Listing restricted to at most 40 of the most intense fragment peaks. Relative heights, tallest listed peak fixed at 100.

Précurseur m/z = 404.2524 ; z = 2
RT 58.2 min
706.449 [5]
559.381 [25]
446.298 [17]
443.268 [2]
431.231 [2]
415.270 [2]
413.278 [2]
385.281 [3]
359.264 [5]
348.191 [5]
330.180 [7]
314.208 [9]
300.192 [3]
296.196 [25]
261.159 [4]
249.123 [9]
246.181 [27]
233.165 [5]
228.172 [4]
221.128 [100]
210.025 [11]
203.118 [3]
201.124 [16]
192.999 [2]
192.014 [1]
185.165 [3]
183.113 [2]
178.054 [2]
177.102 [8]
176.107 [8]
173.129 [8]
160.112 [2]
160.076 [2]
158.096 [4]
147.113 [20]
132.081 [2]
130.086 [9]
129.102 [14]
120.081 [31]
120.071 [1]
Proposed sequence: TFLSIVK, probability 99%
Calculated monoisotopic mass: 806.4902 Da; Precursor error: +0.1 ppm; Protein: Mitochondrial ornithine transporter 1 (Slc25a15, Q9WVD5); Protein positions: 252-258; Species: Mus musculus; Order not shown by the fragments: none
Identified fragments: 147.113 [y1]; 246.181 [y2]; 359.264 [y3]; 446.298 [y4]; 559.381 [y5]; 706.449 [y6]; 249.123 [b2]; 129.102 [y1-H2O]; 130.086 [y1-NH3]; 228.172 [y2-H2O]; 431.231 [b4-H2O]; 221.128 [a2]; 173.129 [LS-CO internal]; 183.113 [LS-H2O internal]; 201.124 [LS internal]; 233.165 [FL-CO internal]; 261.159 [FL internal]; 296.196 [LSI-H2O internal]; 300.192 [SIV internal]; 314.208 [LSI internal]; 330.180 [FLS-H2O internal]; 348.191 [FLS internal]; 413.278 [LSIV internal]; 120.081 [imm(F)]

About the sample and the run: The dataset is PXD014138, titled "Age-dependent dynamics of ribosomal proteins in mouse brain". Sample from Mus musculus. The protein sample was treated with trypsin for digestion. Instrument = Orbitrap Fusion.